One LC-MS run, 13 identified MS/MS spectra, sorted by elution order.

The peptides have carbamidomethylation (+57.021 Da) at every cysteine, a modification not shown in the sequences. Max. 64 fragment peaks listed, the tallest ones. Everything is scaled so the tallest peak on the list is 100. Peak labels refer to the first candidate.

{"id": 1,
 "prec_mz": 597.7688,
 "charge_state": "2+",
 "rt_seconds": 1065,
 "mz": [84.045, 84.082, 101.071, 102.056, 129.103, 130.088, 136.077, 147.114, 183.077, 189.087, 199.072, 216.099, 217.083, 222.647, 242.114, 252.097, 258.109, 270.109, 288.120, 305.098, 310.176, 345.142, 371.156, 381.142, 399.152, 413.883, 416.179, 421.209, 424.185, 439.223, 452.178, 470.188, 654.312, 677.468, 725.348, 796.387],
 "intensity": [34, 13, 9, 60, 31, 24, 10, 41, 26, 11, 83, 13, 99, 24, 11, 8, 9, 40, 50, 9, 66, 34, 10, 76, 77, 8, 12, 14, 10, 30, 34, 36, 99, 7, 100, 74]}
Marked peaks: 84.045 = a1 | 84.082 = K-NH3 immonium | 101.071 = Q immonium | 102.056 = E immonium | 129.103 = y1-H2O | 130.088 = y1-NH3 | 136.077 = Y immonium | 147.114 = y1 | 183.077 = b2 | 189.087 = internal SE-CO | 199.072 = internal SE-H2O | 216.099 = internal SQ | 217.083 = internal SE | 242.114 = a3 | 252.097 = b3-H2O | 258.109 = internal QE | 270.109 = b3 | 288.120 = internal ASE | 310.176 = y2 | 345.142 = internal SQE | 371.156 = a4 | 381.142 = b4-H2O | 399.152 = b4 | 416.179 = internal ASQE | 421.209 = y3-H2O | 439.223 = y3 | 452.178 = b5-H2O | 470.188 = b5 | 654.312 = y5 | 725.348 = y6 | 796.387 = y7
What it could be:
  [Gln->pyro-Glu]-QASEAASQEYK, confident, 99%
PTMs: cyclisation to pyroglutamate on the N-terminus; Theoretical neutral mass: 1193.5200 Da; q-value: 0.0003

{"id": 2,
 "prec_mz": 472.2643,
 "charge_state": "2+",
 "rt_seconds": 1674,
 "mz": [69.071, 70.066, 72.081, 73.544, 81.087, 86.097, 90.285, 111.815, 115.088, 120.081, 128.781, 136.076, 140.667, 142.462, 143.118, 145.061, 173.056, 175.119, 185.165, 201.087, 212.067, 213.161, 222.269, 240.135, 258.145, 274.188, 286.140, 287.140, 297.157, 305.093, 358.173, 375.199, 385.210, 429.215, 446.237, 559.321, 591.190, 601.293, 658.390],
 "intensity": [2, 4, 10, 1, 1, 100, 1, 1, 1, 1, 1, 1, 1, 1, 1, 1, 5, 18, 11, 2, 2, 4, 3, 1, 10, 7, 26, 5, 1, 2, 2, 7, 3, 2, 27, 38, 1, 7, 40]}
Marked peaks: 72.081 = V immonium | 86.097 = L/I immonium | 145.061 = a2 | 173.056 = b2 | 175.119 = y1 | 185.165 = internal IV-CO | 201.087 = internal AE | 213.161 = internal IV | 258.145 = a3 | 286.140 = b3 | 358.173 = y3-NH3 | 375.199 = y3 | 385.210 = b4 | 429.215 = y4-NH3 | 446.237 = y4 | 559.321 = y5 | 658.390 = y6
What it could be:
  DGIVLAAER, confident, 99%
PTMs: none; Theoretical neutral mass: 942.5134 Da; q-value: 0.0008

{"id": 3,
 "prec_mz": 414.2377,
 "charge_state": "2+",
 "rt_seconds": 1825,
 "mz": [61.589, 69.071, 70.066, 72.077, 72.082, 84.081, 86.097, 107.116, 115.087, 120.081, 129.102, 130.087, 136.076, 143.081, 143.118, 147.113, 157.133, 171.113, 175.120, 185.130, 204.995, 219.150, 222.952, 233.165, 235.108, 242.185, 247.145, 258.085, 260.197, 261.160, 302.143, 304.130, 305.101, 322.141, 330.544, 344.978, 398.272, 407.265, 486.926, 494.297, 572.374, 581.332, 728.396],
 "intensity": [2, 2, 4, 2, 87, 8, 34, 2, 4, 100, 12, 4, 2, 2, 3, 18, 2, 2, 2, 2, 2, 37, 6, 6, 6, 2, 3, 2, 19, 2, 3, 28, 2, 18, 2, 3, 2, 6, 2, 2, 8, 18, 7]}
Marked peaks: 72.082 = V immonium | 84.081 = K-NH3 immonium | 86.097 = L/I immonium | 120.081 = F immonium | 129.102 = y1-H2O | 130.087 = y1-NH3 | 147.113 = y1 | 219.150 = a2 | 233.165 = internal FI-CO | 235.108 = internal FS | 242.185 = y2-H2O | 247.145 = b2 | 260.197 = y2 | 261.160 = internal FI | 304.130 = internal FSS-H2O | 322.141 = internal FSS | 407.265 = y3 | 494.297 = y4 | 581.332 = y5 | 728.396 = y6
What it could be:
  VFSSFIK, confident, 99%
PTMs: none; Theoretical neutral mass: 826.4589 Da; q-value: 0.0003

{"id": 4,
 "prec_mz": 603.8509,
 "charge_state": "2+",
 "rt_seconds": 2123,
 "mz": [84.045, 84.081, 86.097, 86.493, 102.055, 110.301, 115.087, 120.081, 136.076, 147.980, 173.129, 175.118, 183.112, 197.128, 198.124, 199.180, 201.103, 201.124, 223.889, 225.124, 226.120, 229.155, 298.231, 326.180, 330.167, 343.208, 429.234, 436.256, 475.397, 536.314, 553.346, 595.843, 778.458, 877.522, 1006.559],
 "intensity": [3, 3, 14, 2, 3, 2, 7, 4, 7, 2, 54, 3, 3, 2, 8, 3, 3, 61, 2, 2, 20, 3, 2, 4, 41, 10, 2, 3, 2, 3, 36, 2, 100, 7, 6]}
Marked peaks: 84.045 = E-H2O immonium | 86.097 = L/I immonium | 102.055 = E immonium | 173.129 = a2 | 175.118 = y1 | 183.112 = b2-H2O | 197.128 = internal VP | 198.124 = internal PQ-CO | 201.124 = b2 | 226.120 = internal PQ | 326.180 = y3-NH3 | 330.167 = b3 | 343.208 = y3 | 429.234 = b4 | 436.256 = internal PQPI | 536.314 = y5-NH3 | 553.346 = y5 | 778.458 = y7 | 877.522 = y8 | 1006.559 = y9
What it could be:
  SLEVPQPIPAR, probable, 90%
PTMs: none; Theoretical neutral mass: 1205.6768 Da; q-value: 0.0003

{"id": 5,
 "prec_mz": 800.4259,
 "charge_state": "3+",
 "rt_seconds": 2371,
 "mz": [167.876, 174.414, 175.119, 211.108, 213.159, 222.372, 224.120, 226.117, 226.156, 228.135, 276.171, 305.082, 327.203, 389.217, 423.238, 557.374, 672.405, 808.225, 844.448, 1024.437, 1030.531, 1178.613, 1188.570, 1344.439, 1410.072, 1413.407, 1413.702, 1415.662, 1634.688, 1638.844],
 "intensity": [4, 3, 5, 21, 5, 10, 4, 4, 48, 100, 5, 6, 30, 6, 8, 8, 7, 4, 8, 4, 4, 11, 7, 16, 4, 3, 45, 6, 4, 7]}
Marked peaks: 175.119 = y1 | 211.108 = b2-NH3 | 213.159 = internal VL | 226.117 = internal PQ | 226.156 = internal PK | 228.135 = b2 | 327.203 = b3 | 389.217 = internal YPK | 557.374 = y5 | 672.405 = y6 | 844.448 = y8 | 1030.531 = y10 | 1188.570 = y12 | 1413.702 = y14 | 1638.844 = y16
What it could be:
  VQVLGTYPKPQGTGEGDDIVAVR, probable, 90%
PTMs: none; Theoretical neutral mass: 2398.2492 Da; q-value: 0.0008

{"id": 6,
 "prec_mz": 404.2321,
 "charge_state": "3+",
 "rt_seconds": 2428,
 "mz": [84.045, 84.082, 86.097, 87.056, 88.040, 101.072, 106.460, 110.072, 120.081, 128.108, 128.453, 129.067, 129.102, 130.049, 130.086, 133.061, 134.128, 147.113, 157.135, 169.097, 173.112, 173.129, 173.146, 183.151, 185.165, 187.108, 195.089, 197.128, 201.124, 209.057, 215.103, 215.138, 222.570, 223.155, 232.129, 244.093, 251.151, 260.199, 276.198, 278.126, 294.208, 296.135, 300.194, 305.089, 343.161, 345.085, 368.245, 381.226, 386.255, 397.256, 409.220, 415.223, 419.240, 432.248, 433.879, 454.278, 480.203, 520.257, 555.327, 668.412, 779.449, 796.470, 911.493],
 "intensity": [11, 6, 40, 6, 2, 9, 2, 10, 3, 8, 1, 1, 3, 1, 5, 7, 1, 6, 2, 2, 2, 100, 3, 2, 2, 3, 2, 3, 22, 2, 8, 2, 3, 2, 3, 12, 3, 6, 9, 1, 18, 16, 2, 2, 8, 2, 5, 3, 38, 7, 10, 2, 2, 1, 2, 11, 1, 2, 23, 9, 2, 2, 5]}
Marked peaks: 84.045 = Q-NH3 immonium | 84.082 = K-NH3 immonium | 86.097 = L/I immonium | 88.040 = D immonium | 101.072 = Q immonium | 110.072 = H immonium | 129.102 = y1-H2O | 130.086 = y1-NH3 | 147.113 = y1 | 173.129 = a2 | 187.108 = internal VD-CO | 195.089 = internal GH | 197.128 = internal IT-H2O | 201.124 = b2 | 215.103 = internal VD | 215.138 = internal IT | 223.155 = internal HL-CO | 244.093 = internal DQ | 251.151 = internal HL | 260.199 = y2 | 278.126 = internal TGH-H2O | 296.135 = internal TGH | 300.194 = b3 | 343.161 = internal VDQ | 397.256 = y3 | 409.220 = internal ITGH | 415.223 = b4 | 454.278 = y4 | 555.327 = y5 | 668.412 = y6 | 779.449 = y7-NH3 | 796.470 = y7 | 911.493 = y8
What it could be:
  SLVDQITGHLK, confident, 99%
PTMs: none; Theoretical neutral mass: 1209.6717 Da; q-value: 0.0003

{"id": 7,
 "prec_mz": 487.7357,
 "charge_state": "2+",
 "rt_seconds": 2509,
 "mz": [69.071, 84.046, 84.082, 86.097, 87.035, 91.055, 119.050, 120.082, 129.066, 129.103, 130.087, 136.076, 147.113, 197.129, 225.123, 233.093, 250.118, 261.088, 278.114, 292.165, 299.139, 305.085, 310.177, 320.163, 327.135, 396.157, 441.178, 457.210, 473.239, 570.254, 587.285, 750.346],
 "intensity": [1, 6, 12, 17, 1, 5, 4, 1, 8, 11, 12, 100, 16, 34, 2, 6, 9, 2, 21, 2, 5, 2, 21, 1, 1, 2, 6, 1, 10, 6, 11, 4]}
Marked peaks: 84.046 = a1 | 84.082 = K-NH3 immonium | 86.097 = L/I immonium | 129.103 = y1-H2O | 130.087 = y1-NH3 | 136.076 = Y immonium | 147.113 = y1 | 197.129 = a2 | 225.123 = b2 | 250.118 = internal YN-CO | 278.114 = internal YN | 292.165 = y2-H2O | 299.139 = internal YY-CO | 310.177 = y2 | 327.135 = internal YY | 441.178 = internal YNY | 473.239 = y3 | 570.254 = y4-NH3 | 587.285 = y4 | 750.346 = y5
What it could be:
  [Gln->pyro-Glu]-QIYNYYK, confident, 99%
PTMs: cyclisation to pyroglutamate on the N-terminus; Theoretical neutral mass: 973.4545 Da; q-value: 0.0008

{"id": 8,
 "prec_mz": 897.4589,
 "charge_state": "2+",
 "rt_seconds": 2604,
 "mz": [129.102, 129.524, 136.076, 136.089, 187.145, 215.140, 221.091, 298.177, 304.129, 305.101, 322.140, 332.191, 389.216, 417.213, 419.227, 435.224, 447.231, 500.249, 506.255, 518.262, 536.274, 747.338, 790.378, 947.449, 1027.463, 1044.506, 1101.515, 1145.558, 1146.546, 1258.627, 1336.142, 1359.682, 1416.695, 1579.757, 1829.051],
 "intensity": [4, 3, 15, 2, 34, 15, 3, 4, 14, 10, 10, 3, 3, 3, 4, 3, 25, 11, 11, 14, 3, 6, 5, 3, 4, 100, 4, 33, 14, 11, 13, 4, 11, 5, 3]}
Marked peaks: 136.076 = Y immonium | 187.145 = a2 | 215.140 = b2 | 221.091 = internal YG | 298.177 = internal PSL | 304.129 = internal YGT-H2O | 322.140 = internal YGT | 417.213 = b4-H2O | 435.224 = b4 | 447.231 = y5 | 518.262 = b5-H2O | 536.274 = b5 | 747.338 = y8 | 790.378 = y16++ | 947.449 = y10 | 1027.463 = y11-NH3 | 1044.506 = y11 | 1145.558 = y12 | 1258.627 = y13 | 1359.682 = y14 | 1416.695 = y15 | 1579.757 = y16
What it could be:
  TIYGTLTPSLNADGTGGR, confident, 99%
PTMs: none; Theoretical neutral mass: 1792.8955 Da; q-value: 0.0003

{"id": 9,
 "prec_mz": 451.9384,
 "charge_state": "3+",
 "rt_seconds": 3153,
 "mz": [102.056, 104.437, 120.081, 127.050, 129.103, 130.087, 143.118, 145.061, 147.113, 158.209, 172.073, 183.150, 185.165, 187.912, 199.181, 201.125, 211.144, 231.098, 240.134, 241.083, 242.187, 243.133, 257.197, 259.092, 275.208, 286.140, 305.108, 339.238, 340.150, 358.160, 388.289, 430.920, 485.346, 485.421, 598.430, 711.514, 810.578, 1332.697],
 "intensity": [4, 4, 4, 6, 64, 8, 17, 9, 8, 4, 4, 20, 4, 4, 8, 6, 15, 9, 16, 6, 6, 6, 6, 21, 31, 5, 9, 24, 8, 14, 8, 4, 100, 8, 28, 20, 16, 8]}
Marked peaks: 102.056 = E immonium | 129.103 = y1-H2O | 130.087 = y1-NH3 | 145.061 = a2 | 147.113 = y1 | 183.150 = internal LP-CO | 211.144 = internal LP | 231.098 = internal EE-CO | 241.083 = internal EE-H2O | 242.187 = internal LK | 243.133 = internal IE | 257.197 = y2-H2O | 259.092 = internal EE | 275.208 = y2 | 286.140 = b3 | 339.238 = internal PLK | 340.150 = internal EEV-H2O | 358.160 = internal EEV | 388.289 = y3 | 485.346 = y4 | 598.430 = y5 | 711.514 = y6 | 810.578 = y7
What it could be:
  DGIEEVLLPLKK, confident, 99%
PTMs: none; Theoretical neutral mass: 1352.7915 Da; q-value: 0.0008

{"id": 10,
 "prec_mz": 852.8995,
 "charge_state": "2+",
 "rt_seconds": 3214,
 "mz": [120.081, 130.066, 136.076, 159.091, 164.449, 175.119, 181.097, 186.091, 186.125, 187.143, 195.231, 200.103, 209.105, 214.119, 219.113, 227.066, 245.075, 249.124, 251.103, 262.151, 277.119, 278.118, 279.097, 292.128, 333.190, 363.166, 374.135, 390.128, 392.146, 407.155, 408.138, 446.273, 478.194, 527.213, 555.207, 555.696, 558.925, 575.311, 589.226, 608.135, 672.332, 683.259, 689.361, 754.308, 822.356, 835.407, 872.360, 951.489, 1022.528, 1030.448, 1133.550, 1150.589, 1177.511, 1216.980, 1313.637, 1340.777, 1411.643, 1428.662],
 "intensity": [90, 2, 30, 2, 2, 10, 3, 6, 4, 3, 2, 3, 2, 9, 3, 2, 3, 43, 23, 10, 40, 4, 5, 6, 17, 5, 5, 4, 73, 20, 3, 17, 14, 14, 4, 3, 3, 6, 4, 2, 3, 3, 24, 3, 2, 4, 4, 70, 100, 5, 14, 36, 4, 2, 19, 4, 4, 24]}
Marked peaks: 120.081 = F immonium | 136.076 = Y immonium | 175.119 = y1 | 200.103 = internal QA | 227.066 = internal ED-H2O | 245.075 = internal ED | 249.124 = a2 | 251.103 = internal DY-CO | 262.151 = y2 | 277.119 = b2 | 279.097 = internal DY | 292.128 = internal YQ | 333.190 = y3 | 363.166 = internal YQA | 374.135 = b3-H2O | 390.128 = internal EDY-H2O | 392.146 = b3 | 407.155 = internal DYQ | 408.138 = internal EDY | 446.273 = y4 | 478.194 = internal DYQA | 527.213 = a4 | 555.207 = b4 | 575.311 = y5 | 672.332 = y6-NH3 | 683.259 = b5 | 689.361 = y6 | 754.308 = b6 | 835.407 = y7-NH3 | 951.489 = y8 | 1022.528 = y9 | 1133.550 = y10-NH3 | 1150.589 = y10 | 1313.637 = y11 | 1411.643 = y12-NH3 | 1428.662 = y12
What it could be:
  FEDYQAVYNEIASR, confident, 99%
PTMs: none; Theoretical neutral mass: 1703.7791 Da; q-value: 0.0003

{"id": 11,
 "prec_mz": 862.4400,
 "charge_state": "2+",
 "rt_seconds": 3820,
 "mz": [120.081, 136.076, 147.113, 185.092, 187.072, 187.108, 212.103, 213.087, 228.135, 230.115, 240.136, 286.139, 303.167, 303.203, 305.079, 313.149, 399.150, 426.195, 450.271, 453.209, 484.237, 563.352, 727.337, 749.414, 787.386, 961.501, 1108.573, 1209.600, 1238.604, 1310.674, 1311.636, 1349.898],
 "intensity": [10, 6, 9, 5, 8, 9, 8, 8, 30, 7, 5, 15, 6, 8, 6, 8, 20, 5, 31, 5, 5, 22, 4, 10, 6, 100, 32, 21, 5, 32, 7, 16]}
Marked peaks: 120.081 = F immonium | 147.113 = y1 | 185.092 = internal PD-CO | 187.072 = b2 | 212.103 = internal QT-H2O | 213.087 = internal PD | 228.135 = internal VQ | 230.115 = internal QT | 286.139 = b3 | 303.203 = y3 | 399.150 = internal PDAD | 450.271 = y4 | 563.352 = y5 | 749.414 = y7 | 961.501 = y9 | 1108.573 = y10 | 1209.600 = y11 | 1310.674 = y12
What it could be:
  ADVQTTFPDADIFGVK, probable, 90%
PTMs: none; Theoretical neutral mass: 1722.8465 Da; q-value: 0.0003

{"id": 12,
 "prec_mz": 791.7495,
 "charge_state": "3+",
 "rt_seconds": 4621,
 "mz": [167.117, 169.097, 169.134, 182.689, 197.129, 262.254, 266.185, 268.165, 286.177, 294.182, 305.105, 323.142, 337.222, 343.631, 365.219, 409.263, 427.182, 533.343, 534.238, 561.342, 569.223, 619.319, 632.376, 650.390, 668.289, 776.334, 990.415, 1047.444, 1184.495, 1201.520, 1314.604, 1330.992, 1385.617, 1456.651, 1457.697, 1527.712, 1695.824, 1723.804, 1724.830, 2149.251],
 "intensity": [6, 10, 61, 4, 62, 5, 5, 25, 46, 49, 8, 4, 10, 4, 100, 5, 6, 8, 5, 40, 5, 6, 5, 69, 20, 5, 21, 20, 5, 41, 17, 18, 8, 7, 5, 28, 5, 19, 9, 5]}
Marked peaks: 268.165 = y3-H2O | 286.177 = y3 | 294.182 = internal PVP | 323.142 = internal NHA | 365.219 = internal APVP | 561.342 = internal PVPPVA | 569.223 = b5 | 650.390 = y7 | 668.289 = b6 | 990.415 = b9 | 1047.444 = b10 | 1184.495 = b12-NH3 | 1201.520 = b12 | 1314.604 = b13 | 1385.617 = b14 | 1527.712 = b16
What it could be:
  [Gln->pyro-Glu]-QDDLNVNHAGPGLAAAPVPPVAPVA, probable, 90%
PTMs: cyclisation to pyroglutamate on the N-terminus; Theoretical neutral mass: 2372.2125 Da; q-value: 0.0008

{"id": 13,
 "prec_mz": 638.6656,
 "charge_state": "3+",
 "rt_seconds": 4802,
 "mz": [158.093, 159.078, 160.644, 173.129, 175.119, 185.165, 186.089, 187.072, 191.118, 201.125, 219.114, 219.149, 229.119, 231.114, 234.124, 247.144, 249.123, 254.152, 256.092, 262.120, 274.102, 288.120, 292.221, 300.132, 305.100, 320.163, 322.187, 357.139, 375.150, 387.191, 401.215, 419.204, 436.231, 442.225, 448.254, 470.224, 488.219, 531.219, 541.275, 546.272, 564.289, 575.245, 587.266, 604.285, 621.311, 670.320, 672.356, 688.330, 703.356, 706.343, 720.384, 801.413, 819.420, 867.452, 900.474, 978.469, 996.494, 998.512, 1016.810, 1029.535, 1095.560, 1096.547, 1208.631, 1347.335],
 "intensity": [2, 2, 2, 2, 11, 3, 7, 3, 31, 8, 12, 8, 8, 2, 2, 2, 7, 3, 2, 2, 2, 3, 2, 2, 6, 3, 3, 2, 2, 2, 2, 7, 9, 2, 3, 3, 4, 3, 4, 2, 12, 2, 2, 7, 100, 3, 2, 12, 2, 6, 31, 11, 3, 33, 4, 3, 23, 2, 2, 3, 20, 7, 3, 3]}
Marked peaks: 158.093 = y1-NH3 | 159.078 = internal TG | 173.129 = internal SL-CO | 175.119 = y1 | 186.089 = internal GQ | 187.072 = internal GE | 191.118 = a2 | 201.125 = internal SL | 219.114 = b2 | 219.149 = internal FV-CO | 229.119 = internal VE | 231.114 = internal FT-H2O | 234.124 = internal NF-CO | 247.144 = internal FV | 249.123 = internal FT | 256.092 = internal GES-H2O | 262.120 = internal NF | 274.102 = internal GES | 288.120 = internal TGE | 300.132 = internal GQN | 320.163 = b3 | 322.187 = y2 | 375.150 = internal TGES | 387.191 = internal GESL | 419.204 = y3-NH3 | 436.231 = y3 | 488.219 = b5-H2O | 564.289 = y4 | 575.245 = b6-H2O | 604.285 = y5-NH3 | 621.311 = y5 | 688.330 = b7-H2O | 703.356 = y6-NH3 | 706.343 = b7 | 720.384 = y6 | 801.413 = b8-H2O | 819.420 = b8 | 867.452 = y7 | 900.474 = b9-H2O | 996.494 = y8 | 1029.535 = b10-H2O | 1095.560 = y9 | 1208.631 = y10
What it could be:
  AFTGESLIVEFVGQNFR, confident, 99%
PTMs: none; Theoretical neutral mass: 1912.9683 Da; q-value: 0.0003

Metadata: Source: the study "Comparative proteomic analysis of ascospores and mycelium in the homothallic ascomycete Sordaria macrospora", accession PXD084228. Source species: Sordaria macrospora. Recorded for this sample: genotype: wild type; medium: SWG medium. Peptides were generated by digestion with trypsin. Instrument = Q Exactive HF; fragmentation = HCD.